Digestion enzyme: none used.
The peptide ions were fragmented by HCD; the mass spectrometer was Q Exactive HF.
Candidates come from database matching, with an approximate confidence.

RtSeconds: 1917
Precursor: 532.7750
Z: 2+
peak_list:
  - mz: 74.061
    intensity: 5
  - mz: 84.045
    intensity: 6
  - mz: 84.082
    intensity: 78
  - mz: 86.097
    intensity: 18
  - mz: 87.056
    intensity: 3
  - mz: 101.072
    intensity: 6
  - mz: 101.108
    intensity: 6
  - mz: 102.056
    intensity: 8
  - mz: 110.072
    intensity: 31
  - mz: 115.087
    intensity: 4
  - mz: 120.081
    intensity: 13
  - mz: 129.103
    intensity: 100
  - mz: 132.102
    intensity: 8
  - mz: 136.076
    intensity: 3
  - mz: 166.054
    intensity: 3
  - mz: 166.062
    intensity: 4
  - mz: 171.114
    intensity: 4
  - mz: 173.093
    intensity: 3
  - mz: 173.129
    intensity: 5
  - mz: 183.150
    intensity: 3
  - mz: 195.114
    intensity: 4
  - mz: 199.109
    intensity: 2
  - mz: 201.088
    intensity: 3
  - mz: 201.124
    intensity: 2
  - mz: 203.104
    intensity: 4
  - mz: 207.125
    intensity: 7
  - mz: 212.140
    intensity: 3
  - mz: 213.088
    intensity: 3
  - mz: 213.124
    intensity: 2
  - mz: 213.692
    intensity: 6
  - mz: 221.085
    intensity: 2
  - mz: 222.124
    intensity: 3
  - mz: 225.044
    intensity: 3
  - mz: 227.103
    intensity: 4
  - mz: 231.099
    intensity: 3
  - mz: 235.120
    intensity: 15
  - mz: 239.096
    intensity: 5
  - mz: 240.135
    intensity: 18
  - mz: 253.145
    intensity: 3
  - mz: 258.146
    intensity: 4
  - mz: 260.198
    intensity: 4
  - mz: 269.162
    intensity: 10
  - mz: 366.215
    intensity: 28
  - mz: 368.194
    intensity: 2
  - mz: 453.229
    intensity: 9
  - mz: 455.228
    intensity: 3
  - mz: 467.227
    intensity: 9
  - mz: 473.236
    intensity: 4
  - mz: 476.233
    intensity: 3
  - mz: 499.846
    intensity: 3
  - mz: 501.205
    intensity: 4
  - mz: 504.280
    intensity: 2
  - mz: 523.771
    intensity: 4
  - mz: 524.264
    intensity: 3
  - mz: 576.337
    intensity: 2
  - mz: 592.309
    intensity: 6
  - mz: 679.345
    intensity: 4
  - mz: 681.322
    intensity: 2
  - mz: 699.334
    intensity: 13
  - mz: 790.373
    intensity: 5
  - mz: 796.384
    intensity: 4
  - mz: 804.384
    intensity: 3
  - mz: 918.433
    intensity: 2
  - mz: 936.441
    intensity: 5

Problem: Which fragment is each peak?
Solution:
132.10: y1 +L
269.16: y2 +H
366.22: y3 +P
592.31: y5 +PE
679.35: y6 +S
936.44: y8 +EQ
258.15: b2 +KE
473.24: b4 +QS
699.33: b6 +PE
796.38: b7 +P
467.23: b8²⁺ +H
790.37: y7-NH3
918.43: y8-H2O
240.14: b2-H2O
368.19: b3-H2O
455.23: b4-H2O
681.32: b6-H2O
101.11: a1
523.77: p-H2O²⁺
524.26: p-NH3²⁺
84.05: Imm-E-H2O
84.08: Imm-K-NH3
86.10: Imm-L/I
101.07: Imm-Q
102.06: Imm-E
110.07: Imm-H

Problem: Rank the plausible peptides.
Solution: KEQSPEPHL
Estimated confidence: 99%

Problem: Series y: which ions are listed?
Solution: y1, y2, y3, y5, y6 and y8.

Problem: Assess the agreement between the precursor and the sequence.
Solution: The theoretical value, m/z 532.7722, yields a relative error of +5.3 ppm.

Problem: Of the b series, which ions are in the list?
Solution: b2, b4, b6, b7 and b8.